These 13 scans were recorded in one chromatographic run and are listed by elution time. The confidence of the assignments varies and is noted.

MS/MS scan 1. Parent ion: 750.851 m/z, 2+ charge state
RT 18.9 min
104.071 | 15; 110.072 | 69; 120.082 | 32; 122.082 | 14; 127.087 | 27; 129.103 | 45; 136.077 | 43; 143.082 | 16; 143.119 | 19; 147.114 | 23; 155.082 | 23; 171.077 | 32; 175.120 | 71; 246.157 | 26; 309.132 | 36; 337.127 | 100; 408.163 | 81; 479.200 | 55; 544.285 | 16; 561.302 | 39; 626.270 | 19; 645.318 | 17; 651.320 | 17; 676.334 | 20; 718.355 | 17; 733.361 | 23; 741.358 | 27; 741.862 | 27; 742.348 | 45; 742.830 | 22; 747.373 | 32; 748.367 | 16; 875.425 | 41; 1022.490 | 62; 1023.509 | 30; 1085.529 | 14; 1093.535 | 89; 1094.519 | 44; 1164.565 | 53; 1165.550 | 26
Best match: (+27.99)-GNHAAFQADVSEAR 90%
Calculated monoisotopic mass: 1499.6753 Da
From protein: (3R)-3-hydroxyacyl-CoA dehydrogenase (HSD17B8, Q92506)
Location: 67-80
Measured neutral mass: 1499.687 Da
Marked peaks:
110.072 imm. H
120.082 imm. F
143.082 int AA
175.120 y1
246.157 y2
309.132 a3
337.127 b3
408.163 b4
479.200 b5
561.302 y5
626.270 b6
651.320 y12++
676.334 y6
747.373 y7
875.425 y8
1022.490 y9
1093.535 y10
1164.565 y11

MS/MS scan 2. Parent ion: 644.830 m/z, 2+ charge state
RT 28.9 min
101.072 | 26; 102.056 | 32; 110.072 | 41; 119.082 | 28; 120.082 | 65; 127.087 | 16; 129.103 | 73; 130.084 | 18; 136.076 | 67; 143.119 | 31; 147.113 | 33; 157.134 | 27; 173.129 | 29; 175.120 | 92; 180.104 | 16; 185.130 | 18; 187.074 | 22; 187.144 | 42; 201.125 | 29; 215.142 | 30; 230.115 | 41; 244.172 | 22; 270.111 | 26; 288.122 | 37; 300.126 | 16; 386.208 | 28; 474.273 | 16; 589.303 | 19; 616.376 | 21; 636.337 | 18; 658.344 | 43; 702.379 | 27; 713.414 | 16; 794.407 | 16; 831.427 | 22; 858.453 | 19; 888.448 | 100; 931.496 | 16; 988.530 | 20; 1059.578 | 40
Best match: ADTLGELDLE(+57.02)R 70%; or other 30%
Measured neutral mass: 1287.645 Da
Marked peaks:
102.056 imm. E
175.120 y1
187.074 b2
270.111 b3-H2O
288.122 b3
474.273 y3
589.303 y4
702.379 y5
831.427 y6
888.448 y7

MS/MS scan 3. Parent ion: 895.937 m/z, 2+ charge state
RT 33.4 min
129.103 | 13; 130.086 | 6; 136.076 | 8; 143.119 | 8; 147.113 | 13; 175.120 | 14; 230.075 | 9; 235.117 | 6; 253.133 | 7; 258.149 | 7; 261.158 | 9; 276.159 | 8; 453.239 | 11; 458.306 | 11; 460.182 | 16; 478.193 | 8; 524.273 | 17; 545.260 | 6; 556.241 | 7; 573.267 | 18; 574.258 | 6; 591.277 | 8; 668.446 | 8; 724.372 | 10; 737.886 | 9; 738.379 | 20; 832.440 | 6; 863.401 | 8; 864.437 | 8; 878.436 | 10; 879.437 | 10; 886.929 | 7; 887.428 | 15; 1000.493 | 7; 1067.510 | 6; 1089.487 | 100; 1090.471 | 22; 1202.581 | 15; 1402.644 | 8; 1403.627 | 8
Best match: K(+14.02)FGYVDFESAEDLEK 30%; or KFGYVD(+14.02)FESAEDLEK 5%; or other 65%
Measured neutral mass: 1789.859 Da
Marked peaks under the best match:
129.103 y1-H2O
130.086 y1-NH3
136.076 imm. Y
147.113 y1
258.149 y2-H2O
276.159 y2
724.372 b6
886.929 parent-H2O++
887.428 parent-NH3++
1000.493 b8
1067.510 y9
1402.644 b12

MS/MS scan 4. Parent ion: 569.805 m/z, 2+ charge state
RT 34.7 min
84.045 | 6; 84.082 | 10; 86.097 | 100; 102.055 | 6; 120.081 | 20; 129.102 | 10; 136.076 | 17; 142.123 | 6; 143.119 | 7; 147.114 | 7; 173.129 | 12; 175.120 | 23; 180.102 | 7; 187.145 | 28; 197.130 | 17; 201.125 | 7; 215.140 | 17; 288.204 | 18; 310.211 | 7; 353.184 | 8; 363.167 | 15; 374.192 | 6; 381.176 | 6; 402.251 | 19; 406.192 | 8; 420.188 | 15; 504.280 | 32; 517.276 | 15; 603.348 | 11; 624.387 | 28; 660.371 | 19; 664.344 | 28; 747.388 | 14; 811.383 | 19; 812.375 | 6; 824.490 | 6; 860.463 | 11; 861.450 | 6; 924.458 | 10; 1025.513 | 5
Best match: ITLM(+15.99)FN(+0.98)NLR 75%; or ITLM(+15.99)FNN(+0.98)LR 20%
From protein: Cubilin (CUBN, O60494)
Location: 2490-2498
Measured neutral mass: 1137.595 Da
Marked peaks under the best match:
86.097 imm. L/I
120.081 imm. F
175.120 y1
187.145 a2
197.130 b2-H2O
215.140 b2
288.204 y2
310.211 b3-H2O
374.192 y6-CH4SO++
402.251 y3
406.192 y6++
517.276 y4
664.344 y5
811.383 y6
860.463 y7-CH4SO
924.458 y7
1025.513 y8

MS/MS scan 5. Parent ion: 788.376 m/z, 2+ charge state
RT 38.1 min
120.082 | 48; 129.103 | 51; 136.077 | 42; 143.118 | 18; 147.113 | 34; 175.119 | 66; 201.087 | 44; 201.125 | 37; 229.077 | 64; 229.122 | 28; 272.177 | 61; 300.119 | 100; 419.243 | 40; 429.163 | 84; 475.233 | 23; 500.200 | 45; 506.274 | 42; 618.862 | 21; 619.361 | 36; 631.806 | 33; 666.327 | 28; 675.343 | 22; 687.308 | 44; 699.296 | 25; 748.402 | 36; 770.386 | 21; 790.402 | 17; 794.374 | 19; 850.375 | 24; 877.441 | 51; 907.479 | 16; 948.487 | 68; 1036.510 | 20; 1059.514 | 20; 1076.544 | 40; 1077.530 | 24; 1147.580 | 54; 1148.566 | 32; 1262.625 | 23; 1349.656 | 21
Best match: (+27.99)-AEAEAQAEELSFPR 85%; or other 15%
Calculated monoisotopic mass: 1574.7213 Da
From protein: Pyruvate carboxylase, mitochondrial (PC, P11498)
Location: 929-942
Measured neutral mass: 1574.737 Da
Marked peaks:
120.082 imm. F
175.119 y1
201.087 a2
201.125 int LS
229.077 b2
272.177 y2
300.119 b3
419.243 y3
429.163 b4
500.200 b5
506.274 y4
619.361 y5
699.296 b7
748.402 y6
877.441 y7
948.487 y8
1059.514 y9-NH3
1076.544 y9
1147.580 y10

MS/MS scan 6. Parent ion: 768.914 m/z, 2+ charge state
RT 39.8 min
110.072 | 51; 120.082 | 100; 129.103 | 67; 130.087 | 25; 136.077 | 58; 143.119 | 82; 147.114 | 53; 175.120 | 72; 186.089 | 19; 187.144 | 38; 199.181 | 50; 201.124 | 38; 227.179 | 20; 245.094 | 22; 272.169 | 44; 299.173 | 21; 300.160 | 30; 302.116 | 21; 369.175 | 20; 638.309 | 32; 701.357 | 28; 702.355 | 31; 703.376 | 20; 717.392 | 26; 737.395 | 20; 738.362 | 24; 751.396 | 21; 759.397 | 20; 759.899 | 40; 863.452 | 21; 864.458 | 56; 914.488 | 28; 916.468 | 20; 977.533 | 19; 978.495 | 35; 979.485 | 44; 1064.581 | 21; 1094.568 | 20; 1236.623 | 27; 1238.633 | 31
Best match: QGLSSSIFTK(+27.99)DLGR 75%; or QGLSSSIFT(+27.99)KDLGR 15%
From protein: Alpha-aminoadipic semialdehyde dehydrogenase (ALDH7A1, P49419)
Location: 453-466
Measured neutral mass: 1535.813 Da
Marked peaks under the best match:
120.082 imm. F
175.120 y1
186.089 b2
299.173 b3
369.175 b4-NH3
717.392 y6
759.899 parent-H2O++
864.458 y7
977.533 y8
1064.581 y9
1238.633 y11

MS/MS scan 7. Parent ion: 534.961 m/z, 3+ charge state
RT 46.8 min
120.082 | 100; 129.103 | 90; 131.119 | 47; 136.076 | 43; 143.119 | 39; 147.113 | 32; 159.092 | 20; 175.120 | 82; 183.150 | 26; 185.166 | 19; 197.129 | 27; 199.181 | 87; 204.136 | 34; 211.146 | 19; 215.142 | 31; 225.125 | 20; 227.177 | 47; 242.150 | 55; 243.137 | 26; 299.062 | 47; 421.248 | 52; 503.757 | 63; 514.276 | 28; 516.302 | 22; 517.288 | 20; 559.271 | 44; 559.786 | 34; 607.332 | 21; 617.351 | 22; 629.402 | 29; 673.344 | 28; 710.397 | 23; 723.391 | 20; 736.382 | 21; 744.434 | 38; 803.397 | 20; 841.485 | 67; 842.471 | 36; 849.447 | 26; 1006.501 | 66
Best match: LQLLEPFDK(+14.02)WDGK 25%; or LQLLEPFD(+14.02)KWDGK 5%; or LQLLEPFDKWD(+14.02)GK 5%; or other 65%
Measured neutral mass: 1601.861 Da
Marked peaks under the best match:
120.082 imm. F
129.103 y1-H2O
147.113 y1
159.092 imm. W
204.136 y2
225.125 b2-NH3
242.150 b2
503.757 y8++
559.271 y9-H2O++
736.382 y12-H2O++
841.485 b7
1006.501 y8

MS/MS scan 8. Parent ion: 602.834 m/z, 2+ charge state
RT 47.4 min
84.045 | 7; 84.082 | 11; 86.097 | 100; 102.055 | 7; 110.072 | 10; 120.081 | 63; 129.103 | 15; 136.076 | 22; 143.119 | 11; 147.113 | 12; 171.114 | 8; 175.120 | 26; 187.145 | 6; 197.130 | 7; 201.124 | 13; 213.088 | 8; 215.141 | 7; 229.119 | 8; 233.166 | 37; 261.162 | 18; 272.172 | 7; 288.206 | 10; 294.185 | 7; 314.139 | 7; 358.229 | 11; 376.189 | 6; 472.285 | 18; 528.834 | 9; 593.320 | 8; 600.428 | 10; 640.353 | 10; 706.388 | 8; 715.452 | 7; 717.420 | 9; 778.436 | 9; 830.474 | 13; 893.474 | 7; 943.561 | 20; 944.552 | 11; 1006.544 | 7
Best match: TPDILEIEFK 70%; or other 30%
Measured neutral mass: 1203.653 Da
Marked peaks:
84.045 imm. E-H2O
84.082 imm. K-NH3
86.097 imm. L/I
102.055 imm. E
120.081 imm. F
129.103 y1-H2O
147.113 y1
171.114 a2
294.185 y2
314.139 b3
778.436 y6
893.474 b8-H2O
1006.544 y8

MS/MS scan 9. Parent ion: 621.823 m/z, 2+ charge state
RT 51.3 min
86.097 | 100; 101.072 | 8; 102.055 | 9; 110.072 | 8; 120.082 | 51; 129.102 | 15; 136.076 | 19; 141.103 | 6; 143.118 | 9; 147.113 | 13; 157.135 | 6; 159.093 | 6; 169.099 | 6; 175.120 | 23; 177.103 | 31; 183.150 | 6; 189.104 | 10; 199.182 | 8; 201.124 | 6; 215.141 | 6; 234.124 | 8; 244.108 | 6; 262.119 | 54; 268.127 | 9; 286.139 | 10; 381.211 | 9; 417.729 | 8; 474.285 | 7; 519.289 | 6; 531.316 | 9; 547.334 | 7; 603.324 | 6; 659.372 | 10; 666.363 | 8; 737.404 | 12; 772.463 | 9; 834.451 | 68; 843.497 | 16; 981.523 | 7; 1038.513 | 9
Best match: (+57.02)-FGFPAFSGISR 65%; or other 35%
Measured neutral mass: 1241.631 Da
Marked peaks:
86.097 imm. L/I
120.082 imm. F
141.103 int PA-CO
169.099 int PA
175.120 y1
177.103 a1
201.124 int IS
234.124 a2
244.108 b2-H2O
262.119 b2
417.729 y8++
519.289 y5
666.363 y6
737.404 y7
834.451 y8
981.523 y9

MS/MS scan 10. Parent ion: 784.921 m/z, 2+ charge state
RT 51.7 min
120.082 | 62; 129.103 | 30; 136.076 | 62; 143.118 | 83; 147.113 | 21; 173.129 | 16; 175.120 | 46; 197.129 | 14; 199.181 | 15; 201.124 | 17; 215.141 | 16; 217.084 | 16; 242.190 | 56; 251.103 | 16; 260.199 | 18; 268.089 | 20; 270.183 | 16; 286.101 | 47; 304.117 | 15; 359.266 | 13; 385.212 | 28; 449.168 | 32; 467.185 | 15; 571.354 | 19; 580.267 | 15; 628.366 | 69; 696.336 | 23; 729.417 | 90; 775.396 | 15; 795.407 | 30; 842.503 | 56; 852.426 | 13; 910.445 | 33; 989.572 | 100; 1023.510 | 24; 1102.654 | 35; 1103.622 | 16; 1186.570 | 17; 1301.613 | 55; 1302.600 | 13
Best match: unknown
Measured neutral mass: 1567.827 Da

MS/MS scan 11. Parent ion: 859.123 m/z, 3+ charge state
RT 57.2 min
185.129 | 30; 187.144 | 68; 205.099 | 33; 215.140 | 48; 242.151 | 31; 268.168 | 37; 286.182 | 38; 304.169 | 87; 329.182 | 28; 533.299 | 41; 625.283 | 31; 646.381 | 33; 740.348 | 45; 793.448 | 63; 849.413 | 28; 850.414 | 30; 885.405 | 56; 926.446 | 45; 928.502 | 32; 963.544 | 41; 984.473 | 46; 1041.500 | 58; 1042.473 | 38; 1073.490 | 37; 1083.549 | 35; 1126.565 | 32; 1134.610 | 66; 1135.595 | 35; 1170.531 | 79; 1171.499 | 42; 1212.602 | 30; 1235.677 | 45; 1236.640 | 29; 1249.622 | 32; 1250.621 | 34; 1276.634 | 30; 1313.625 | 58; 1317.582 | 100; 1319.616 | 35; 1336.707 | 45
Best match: TLNQPDSQ(+0.98)LQLTTGNGLFLSEGLK 45%; or TLNQ(+0.98)PDSQLQLTTGNGLFLSEGLK 30%; or other 25%
Measured neutral mass: 2574.347 Da
Marked peaks under the best match:
187.144 a2
215.140 b2
329.182 b3
533.299 y5
646.381 y6
793.448 y7
885.405 b8
963.544 y9
1134.610 y11
1235.677 y12
1336.707 y13

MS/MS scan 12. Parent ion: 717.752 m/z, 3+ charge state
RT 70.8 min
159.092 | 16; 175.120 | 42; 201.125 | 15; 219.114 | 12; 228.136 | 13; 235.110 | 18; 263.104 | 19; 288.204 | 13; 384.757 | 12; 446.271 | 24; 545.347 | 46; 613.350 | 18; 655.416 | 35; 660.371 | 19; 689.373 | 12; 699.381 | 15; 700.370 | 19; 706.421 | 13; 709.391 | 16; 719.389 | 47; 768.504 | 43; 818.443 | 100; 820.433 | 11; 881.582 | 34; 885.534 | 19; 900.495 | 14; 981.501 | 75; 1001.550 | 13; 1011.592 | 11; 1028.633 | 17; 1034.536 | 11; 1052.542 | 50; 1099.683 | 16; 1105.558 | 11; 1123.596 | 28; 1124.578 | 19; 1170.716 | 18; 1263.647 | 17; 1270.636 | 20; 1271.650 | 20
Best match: VK(+14.02)SVINLLFAAYTGDVSALR 80%; or other 20%
Measured neutral mass: 2150.234 Da
Marked peaks:
175.120 y1
219.114 int FA
228.136 int IN
235.110 int AY
288.204 y2
384.757 b7++
446.271 y4
545.347 y5
655.416 b6
660.371 y6
699.381 y7-H2O
700.370 y7-NH3
768.504 b7
818.443 y8
881.582 b8
981.501 y9
1028.633 b9
1034.536 y10-H2O
1052.542 y10
1099.683 b10
1105.558 y11-H2O
1123.596 y11
1170.716 b11
1270.636 y12
1271.650 y12 M+1

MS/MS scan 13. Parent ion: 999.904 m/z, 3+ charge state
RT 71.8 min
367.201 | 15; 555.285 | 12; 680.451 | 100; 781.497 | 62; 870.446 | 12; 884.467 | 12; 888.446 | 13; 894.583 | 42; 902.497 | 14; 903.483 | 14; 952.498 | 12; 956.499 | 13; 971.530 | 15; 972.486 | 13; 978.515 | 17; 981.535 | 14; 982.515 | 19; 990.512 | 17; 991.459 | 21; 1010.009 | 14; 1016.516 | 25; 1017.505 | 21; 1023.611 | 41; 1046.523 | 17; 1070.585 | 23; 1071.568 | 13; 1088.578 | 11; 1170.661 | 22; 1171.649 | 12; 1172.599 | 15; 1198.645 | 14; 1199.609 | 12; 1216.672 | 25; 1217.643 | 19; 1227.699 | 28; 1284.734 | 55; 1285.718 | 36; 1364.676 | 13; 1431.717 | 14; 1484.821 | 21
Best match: VTLATLK(+27.99)M(+15.99)SVQPTVSLGGFEITPPVVLR 25%; or (+27.99)-VTLATLKM(+15.99)SVQPTVSLGGFEITPPVVLR 10%; or other 65%
Measured neutral mass: 2996.690 Da
Marked peaks under the best match:
680.451 y6
781.497 y7
894.583 y8
902.497 b8
971.530 b9-H2O
1023.611 y9
1070.585 b10-H2O
1071.568 b10-NH3
1198.645 b11-H2O
1199.609 b23-NH3++
1216.672 b11
1227.699 y11
1284.734 y12
1484.821 y14

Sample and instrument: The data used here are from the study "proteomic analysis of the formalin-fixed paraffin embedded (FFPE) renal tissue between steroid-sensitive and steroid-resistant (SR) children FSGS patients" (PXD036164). Derived from Homo sapiens. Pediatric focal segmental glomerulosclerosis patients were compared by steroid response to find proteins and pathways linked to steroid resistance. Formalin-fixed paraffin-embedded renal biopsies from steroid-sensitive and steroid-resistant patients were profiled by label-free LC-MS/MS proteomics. The digesting enzyme was trypsin. The instrument in this experiment was Q Exactive HF; ions were fragmented by HCD.